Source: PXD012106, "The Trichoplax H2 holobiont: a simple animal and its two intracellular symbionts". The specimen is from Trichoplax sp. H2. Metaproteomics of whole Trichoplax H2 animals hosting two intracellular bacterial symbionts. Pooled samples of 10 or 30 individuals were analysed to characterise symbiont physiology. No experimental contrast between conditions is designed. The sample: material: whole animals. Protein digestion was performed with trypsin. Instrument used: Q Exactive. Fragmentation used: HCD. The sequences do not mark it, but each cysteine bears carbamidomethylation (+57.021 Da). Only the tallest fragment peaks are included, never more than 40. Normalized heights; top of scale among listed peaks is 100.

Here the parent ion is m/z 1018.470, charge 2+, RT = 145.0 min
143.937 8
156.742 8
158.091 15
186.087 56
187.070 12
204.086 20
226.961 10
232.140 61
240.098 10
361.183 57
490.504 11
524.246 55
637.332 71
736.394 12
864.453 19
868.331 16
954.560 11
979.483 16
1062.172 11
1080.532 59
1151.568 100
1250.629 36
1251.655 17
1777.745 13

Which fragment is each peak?
232.140 y2; 361.183 y3; 524.246 y4; 637.332 y5; 736.394 y6; 864.453 y7; 979.483 y8; 1080.532 y9; 1151.568 y10; 1250.629 y11; 186.087 b2; 240.098 b3-NH3; 158.091 a2; 187.070 int GE

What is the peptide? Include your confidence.
NAAGENNDVATDQVLYEGR (99%)

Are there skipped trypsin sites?
The peptide contains none.

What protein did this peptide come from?
Transcriptional regulatory protein (TRIADDRAFT_50096, B3RTD7, Trichoplax adhaerens), residues 72 to 90.

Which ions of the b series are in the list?
b2.